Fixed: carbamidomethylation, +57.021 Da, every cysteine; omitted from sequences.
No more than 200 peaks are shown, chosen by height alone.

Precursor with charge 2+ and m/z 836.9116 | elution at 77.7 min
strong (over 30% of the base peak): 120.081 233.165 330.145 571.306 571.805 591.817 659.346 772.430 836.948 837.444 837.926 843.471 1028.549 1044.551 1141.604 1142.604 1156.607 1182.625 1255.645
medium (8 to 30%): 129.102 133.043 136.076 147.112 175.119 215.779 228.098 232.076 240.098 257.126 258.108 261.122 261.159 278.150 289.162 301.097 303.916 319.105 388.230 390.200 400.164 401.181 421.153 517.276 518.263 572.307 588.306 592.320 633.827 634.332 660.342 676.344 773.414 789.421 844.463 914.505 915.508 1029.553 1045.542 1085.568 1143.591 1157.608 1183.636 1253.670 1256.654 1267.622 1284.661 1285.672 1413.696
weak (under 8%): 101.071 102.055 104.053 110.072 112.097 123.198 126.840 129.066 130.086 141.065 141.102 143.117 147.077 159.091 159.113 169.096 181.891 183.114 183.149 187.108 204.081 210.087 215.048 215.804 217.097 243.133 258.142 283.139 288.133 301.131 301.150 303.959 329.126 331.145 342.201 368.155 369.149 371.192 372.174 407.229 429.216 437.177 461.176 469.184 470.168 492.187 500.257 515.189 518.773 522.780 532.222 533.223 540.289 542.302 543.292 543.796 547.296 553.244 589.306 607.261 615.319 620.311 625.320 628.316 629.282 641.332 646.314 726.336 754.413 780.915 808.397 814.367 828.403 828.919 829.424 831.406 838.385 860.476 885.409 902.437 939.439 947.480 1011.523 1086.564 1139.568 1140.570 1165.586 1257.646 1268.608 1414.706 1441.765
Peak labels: 175.12 [y1] | 547.30 [y4] | 676.34 [y5] | 789.42 [y6] | 860.48 [y7] | 947.48 [y8] | 1044.55 [y9] | 522.78 [y9++] | 1141.60 [y10] | 571.31 [y10++] | 1255.65 [y11] | 628.32 [y11++] | 1441.77 [y13] | 232.08 [b2] | 319.11 [b3] | 532.22 [b5] | 629.28 [b6] | 726.34 [b7] | 301.10 [b3-H2O] | 400.16 [b4-H2O] | 515.19 [b5-NH3] | 204.08 [a2] | 828.40 [p-NH3++] | 283.14 [int(SVN-H2O)] | 301.15 [int(SVN)] | 101.07 [Imm-Q] | 102.06 [Imm-E] | 104.05 [Imm-M] | 133.04 [Imm-C(cam)] | 533.22 [b5 isotope] | 571.81 [y10++ isotope] | 572.31 [y10++ 2nd isotope] | 1142.60 [y10 isotope] | 1256.65 [y11 isotope]
Call: ACSVNPPSAIEMQLR
Reliability: very high
Runners-up: none found
Mods: only the fixed ones; Formula: C69H117N21O23S2; Calculated monoisotopic mass: 1671.8073 Da; Error: +0.8 ppm; Bonds covered: 11 of 14; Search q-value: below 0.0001; Protein match: Protein ITPRID2 (Itprid2, Q922B9); Residues: 896-910

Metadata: The sample was prepared from Mus musculus. Proximal and distal colonic epithelium of healthy wild-type mice were compared using a combined metabolomics, lipidomics and proteomics workflow. Each colon region was sampled from four mice in three biopsies each. The proteomics data are label-free. Sample conditions: genotype: wild type; health: healthy. Protein cleavage by trypsin. Mass spectrometer: Q Exactive HF-X. Fragmentation method: HCD.